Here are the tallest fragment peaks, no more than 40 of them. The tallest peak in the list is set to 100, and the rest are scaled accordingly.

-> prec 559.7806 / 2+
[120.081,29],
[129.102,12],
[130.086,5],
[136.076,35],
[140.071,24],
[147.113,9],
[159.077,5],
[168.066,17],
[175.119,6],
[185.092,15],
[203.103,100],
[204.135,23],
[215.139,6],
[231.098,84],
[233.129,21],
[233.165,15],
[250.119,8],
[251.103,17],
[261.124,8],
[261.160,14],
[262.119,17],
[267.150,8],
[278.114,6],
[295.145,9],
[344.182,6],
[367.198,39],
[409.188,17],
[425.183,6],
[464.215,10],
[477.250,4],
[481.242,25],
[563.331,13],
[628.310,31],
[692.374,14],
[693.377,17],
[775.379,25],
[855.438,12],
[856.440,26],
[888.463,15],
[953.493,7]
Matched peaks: 147.11 = y1, 204.14 = y2, 367.20 = y3, 481.24 = y4, 628.31 = y5, 775.38 = y6, 888.46 = y7, 231.10 = b2, 344.18 = b3, 129.10 = y1-H2O, 130.09 = y1-NH3, 464.22 = y4-NH3, 203.10 = a2, 233.17 = internal-LF-CO, 250.12 = internal-NY-CO, 261.16 = internal-LF, 262.12 = internal-FN, 267.15 = internal-FF-CO, 278.11 = internal-NY, 295.15 = internal-FF, 409.19 = internal-FFN, 425.18 = internal-FNY, 120.08 = immonium F, 136.08 = immonium Y
Assignment: TELFFNYGK [99%]
PTMs: none; Chemical formula: C54H75N11O15; Calculated monoisotopic mass: 1117.5444 Da; Matched intensity: 72%; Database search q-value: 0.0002; Protein match: UDP-N-acetylmuramoylalanine--D-glutamate ligase (murD, Q8RDQ1); Species: Fusobacterium nucleatum; Order taken from the database: T1-E2

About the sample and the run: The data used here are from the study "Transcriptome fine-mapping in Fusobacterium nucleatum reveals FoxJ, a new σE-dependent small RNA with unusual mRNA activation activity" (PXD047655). The biological material was derived from Fusobacterium nucleatum subsp. nucleatum ATCC 23726. Conditions of this sample: strain: ATCC 23726; material: cells; genome: NZ_CP028109.1. Proteins were subjected to digestion with trypsin. The fragmentation method was HCD, and the measurements were made on Orbitrap Fusion.